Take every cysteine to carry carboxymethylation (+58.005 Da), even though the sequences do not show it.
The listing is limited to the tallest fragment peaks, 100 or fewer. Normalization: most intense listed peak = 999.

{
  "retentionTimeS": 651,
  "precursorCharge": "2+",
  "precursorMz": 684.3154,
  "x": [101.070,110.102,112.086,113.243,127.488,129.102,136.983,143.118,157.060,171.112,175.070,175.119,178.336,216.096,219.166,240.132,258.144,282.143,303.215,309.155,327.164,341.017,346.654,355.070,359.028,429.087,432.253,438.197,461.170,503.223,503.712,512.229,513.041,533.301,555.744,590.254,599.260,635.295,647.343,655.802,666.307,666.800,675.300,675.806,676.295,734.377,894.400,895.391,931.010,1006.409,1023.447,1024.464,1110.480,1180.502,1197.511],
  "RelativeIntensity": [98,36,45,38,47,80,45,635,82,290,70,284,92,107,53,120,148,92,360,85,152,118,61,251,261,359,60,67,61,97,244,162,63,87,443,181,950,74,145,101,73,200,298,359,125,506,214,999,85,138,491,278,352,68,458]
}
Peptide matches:
1. GLSSQCSNTEKR (confidence 99%)
Molecular formula: C52H90N18O23S; Theoretical neutral mass: 1366.6147 Da; Error: +1.1 ppm; Share of listed intensity explained: 73%; Backbone bonds with an ion: 11 of 11; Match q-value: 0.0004; Protein: Semenogelin-2 (SEMG2, Q02383); Location: 154-165; Order taken from the database: none
Ions assigned:
| m/z | ion |
|---|---|
| 175.119 | y1 +R |
| 303.215 | y2 +K |
| 432.253 | y3 +E |
| 533.301 | y4 +T |
| 647.343 | y5 +N |
| 734.377 | y6 +S |
| 895.391 | y7 +C |
| 1023.447 | y8 +Q |
| 512.229 | y8^2 |
| 1110.480 | y9 +S |
| 555.744 | y9^2 |
| 1197.511 | y10 +S |
| 599.260 | y10^2 |
| 655.802 | y11^2 +L |
| 171.112 | b2 +GL |
| 258.144 | b3 +S |
| 503.223 | y8-H2O^2 |
| 503.712 | y8-NH3^2 |
| 590.254 | y10-H2O^2 |
| 240.132 | b3-H2O |
| 327.164 | b4-H2O |
| 143.118 | a2 |
| 675.300 | parent-H2O^2 |
| 675.806 | parent-NH3^2 |
| 157.060 | SS-H2O internal |
| 175.070 | SS internal |
| 216.096 | SQ internal |
| 101.070 | immonium Q |
| 112.086 | immonium R-NH3 |

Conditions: Origin (species): Homo sapiens. Sample conditions: material: sperm; extract: acid-extracted protamines, gel bands of protamine 1 and 2. The enzyme used for digestion was trypsin. The instrument was Orbitrap Fusion Lumos.